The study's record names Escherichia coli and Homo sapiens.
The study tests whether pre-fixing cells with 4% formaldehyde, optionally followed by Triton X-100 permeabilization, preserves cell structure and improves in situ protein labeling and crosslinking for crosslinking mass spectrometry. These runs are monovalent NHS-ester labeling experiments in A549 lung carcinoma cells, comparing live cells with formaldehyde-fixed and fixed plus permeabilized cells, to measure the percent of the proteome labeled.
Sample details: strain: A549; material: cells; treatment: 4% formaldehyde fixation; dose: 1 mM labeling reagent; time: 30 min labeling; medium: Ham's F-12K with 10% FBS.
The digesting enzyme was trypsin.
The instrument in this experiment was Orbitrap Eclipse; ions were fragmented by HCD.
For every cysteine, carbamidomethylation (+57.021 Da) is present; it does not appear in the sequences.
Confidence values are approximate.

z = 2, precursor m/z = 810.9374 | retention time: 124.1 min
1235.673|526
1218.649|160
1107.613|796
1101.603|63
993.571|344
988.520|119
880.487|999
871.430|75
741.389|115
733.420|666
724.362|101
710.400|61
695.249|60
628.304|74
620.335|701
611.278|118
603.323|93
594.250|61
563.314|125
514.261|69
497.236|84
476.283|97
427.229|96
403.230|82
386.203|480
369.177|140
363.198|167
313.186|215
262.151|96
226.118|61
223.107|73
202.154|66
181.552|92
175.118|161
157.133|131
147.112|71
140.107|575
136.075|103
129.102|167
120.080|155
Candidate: SNK(prop)QNLFLGSLTSR [fairly high]
Formula: C70H117N21O23 | Protein match: Mitochondrial import inner membrane translocase subunit TIM50 (TIMM50, Q3ZCQ8) | Position in protein: 332-345 | Organism: Homo sapiens | Residues the ladder does not order: S1-N2
Identified fragments:
1235.673|526 [y11+]
1218.649|160 [y11-NH3+]
1107.613|796 [y10+]
1101.603|63 [?]
993.571|344 [y9+]
988.520|119 [?]
880.487|999 [y8+]
871.430|75 [b7-NH3+]
741.389|115 [b6+]
733.420|666 [y7+]
724.362|101 [b6-NH3+]
710.400|61 [y12++]
695.249|60 [?]
628.304|74 [b5+]
620.335|701 [y6+]
611.278|118 [b5-NH3+]
603.323|93 [?]
594.250|61 [?]
563.314|125 [y5+]
514.261|69 [b4+]
497.236|84 [b4-NH3+]
476.283|97 [y4+]
427.229|96 [int(NK(prop)Q)]
403.230|82 [?]
386.203|480 [b3+]
369.177|140 [b3-NH3+]
363.198|167 [y3+]
313.186|215 [int(K(prop)Q)]
262.151|96 [y2+]
226.118|61 [?]
223.107|73 [?]
202.154|66 [?]
181.552|92 [?]
175.118|161 [y1+]
157.133|131 [?]
147.112|71 [?]
140.107|575 [?]
136.075|103 [?]
129.102|167 [?]
120.080|155 [Imm-F]